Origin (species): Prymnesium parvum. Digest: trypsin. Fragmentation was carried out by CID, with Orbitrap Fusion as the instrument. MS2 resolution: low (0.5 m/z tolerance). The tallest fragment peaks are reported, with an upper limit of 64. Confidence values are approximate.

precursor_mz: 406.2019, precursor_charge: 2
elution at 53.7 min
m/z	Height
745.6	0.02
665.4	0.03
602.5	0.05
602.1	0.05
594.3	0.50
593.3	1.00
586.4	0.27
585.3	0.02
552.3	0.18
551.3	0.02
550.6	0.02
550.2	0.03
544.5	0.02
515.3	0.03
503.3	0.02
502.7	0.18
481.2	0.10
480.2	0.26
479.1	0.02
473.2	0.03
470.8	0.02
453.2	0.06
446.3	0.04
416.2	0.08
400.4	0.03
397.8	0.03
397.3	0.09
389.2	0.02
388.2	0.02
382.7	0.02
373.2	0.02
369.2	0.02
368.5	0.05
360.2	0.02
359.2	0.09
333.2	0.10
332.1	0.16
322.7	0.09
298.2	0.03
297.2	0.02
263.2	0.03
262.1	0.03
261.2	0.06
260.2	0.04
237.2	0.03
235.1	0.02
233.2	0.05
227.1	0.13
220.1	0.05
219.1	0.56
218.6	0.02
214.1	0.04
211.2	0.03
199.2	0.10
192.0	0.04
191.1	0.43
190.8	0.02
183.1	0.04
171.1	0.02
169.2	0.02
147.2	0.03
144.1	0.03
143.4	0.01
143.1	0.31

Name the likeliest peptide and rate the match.
1. SMLFADK	0.95

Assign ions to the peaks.
147.2 y1, 262.1 y2, 480.2 y4, 593.3 y5, 219.1 b2, 332.1 b3, 550.2 b5, 665.4 b6, 191.1 a2, 397.3 p-H2O 2+, 481.2 y4 M+1, 594.3 y5 M+1

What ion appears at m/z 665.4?
m/z 665.4 is b6: the first 6 residues (SMLFAD), charge 1+.

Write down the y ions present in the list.
y1, y2, y4 and y5.

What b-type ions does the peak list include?
b2, b3, b5 and b6.